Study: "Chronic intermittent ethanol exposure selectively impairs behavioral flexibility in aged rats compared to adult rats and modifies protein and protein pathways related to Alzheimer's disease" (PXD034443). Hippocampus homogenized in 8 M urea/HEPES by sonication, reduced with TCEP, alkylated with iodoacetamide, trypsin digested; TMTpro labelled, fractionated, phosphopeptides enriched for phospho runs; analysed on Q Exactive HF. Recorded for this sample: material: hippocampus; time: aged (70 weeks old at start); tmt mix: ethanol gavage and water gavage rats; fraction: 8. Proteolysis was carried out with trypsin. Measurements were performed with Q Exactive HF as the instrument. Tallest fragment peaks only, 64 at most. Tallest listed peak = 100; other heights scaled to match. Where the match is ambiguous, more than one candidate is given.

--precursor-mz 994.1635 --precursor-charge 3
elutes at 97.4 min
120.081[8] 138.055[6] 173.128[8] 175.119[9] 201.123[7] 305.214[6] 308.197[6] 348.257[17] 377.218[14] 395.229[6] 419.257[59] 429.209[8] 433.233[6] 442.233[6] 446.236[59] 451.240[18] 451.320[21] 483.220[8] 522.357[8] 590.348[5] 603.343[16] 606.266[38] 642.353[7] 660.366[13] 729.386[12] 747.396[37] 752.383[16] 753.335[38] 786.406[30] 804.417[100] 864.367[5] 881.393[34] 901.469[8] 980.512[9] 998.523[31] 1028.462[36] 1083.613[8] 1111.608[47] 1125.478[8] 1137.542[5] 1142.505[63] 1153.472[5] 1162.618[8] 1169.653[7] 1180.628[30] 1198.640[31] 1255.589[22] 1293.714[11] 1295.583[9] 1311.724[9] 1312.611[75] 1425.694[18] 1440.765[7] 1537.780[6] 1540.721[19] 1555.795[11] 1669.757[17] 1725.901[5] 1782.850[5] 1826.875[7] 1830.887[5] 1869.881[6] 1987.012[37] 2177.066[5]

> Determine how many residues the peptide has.
It contains 25 residues.

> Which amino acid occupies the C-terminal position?
Residue: arginine (R).

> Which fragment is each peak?
y1 +R (175.119), y4 +PSS (446.236), y5 +C(+57.02) (606.266), y6 +F (753.335), y7 +Q (881.393), y8 +F (1028.462), y9 +N (1142.505), y10 +L (1255.589), y11 +G (1312.611), y12 +L (1425.694), y13 +D (1540.721), y14 +E (1669.757), y15 +I (1782.850), y16 +S (1869.881), y19 +PPL (2177.066), b1 +(+304.21)-N (419.257), b3 +PS (603.343), b4 +G (660.366), b5 +S (747.396), b6 +G (804.417), b7 +P (901.469), b8 +P (998.523), b9 +L (1111.608), b10 +S (1198.640), b11 +I (1311.724), b12 +E (1440.765), b13 +D (1555.795), b15 +LG (1725.901), y4-NH3 (429.209), y7-NH3 (864.367), y9-NH3 (1125.478), y11-NH3 (1295.583), b4-H2O (642.353), b5-H2O (729.386), b6-H2O (786.406), b8-H2O (980.512), b10-H2O (1180.628), b11-H2O (1293.714), b13-H2O (1537.780), a9 (1083.613), internal-LS-CO (173.128), internal-LS (201.123), internal-PPL (308.197), internal-PPLS (395.229), internal-PSGSGP (483.220), immonium F (120.081), whole tag (305.214)

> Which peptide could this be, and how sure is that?
(+304.21)-NPSGSGPPLSIEDLGLNFQFC(+57.02)PSSR
Confidence in the match: 0.99

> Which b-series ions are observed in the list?
b1, b3, b4, b5, b6, b7, b8, b9, b10, b11, b12, b13 and b15.

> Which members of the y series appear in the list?
y1, y4, y5, y6, y7, y8, y9, y10, y11, y12, y13, y14, y15, y16 and y19.

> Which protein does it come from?
E3 ubiquitin-protein ligase (Hectd1, D3ZLS5), residues 2395 to 2419.

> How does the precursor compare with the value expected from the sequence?
The calculated m/z is 994.1646, so the error is -1.2 ppm.